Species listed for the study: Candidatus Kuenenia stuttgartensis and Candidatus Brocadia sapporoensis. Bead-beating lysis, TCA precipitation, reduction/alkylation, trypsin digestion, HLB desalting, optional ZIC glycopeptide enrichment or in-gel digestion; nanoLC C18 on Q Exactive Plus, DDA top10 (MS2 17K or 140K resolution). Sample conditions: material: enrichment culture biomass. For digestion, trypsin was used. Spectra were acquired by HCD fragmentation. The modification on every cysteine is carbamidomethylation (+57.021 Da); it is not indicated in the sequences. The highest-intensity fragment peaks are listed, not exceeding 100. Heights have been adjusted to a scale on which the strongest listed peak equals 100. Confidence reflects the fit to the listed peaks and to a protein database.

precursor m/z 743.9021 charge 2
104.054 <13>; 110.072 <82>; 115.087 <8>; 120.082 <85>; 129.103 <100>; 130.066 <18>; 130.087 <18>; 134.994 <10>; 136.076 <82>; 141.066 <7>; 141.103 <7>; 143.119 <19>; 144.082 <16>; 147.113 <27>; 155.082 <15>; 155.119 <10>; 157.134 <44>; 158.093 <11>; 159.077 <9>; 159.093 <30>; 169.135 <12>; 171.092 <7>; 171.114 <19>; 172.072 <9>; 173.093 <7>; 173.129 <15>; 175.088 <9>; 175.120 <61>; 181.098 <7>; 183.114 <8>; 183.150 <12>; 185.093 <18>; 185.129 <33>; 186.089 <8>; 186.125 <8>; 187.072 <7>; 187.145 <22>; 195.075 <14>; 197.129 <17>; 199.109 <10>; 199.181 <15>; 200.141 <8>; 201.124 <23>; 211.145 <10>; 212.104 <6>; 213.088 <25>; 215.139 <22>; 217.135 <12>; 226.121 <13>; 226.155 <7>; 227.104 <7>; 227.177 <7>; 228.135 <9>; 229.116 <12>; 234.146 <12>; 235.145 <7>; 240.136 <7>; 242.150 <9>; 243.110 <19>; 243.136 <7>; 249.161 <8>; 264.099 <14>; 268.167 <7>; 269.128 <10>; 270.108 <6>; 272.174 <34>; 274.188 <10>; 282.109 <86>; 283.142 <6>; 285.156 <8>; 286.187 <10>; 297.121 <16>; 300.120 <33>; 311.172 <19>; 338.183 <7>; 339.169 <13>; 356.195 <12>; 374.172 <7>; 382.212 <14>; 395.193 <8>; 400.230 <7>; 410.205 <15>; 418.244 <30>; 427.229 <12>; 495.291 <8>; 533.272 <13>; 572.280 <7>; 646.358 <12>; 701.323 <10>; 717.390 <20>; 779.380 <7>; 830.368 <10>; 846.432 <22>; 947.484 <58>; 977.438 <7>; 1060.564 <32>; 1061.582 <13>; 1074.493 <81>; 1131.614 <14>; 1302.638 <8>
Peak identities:
- y1 +R, 175.120
- y4 +ATA, 418.244
- y5 +D, 533.272
- y6 +L, 646.358
- y7 +A, 717.390
- y8 +E, 846.432
- y9 +T, 947.484
- y10 +L, 1060.564
- y11 +A, 1131.614
- b2 +AL, 185.129
- b3 +G, 242.150
- b4 +N, 356.195
- b5 +A, 427.229
- y1-17, 158.093
- y4-18, 400.230
- b4-18, 338.183
- b4-17, 339.169
- b5-17, 410.205
- a2, 157.134
- int GNA, 243.110
- int LGN, 285.156
Leading candidate: ALGNALTEALDATAR - 99%
Modified residues: none
Precursor error: +7.3 ppm
Bonds covered: 11 of 14
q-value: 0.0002
Source protein: ATP synthase subunit c (ATPE, Q1PVR3)
Taxon: Kuenenia stuttgartiensis
Neutral mass: 1485.790 Da
Order taken from the database: A1-L2, A12-A14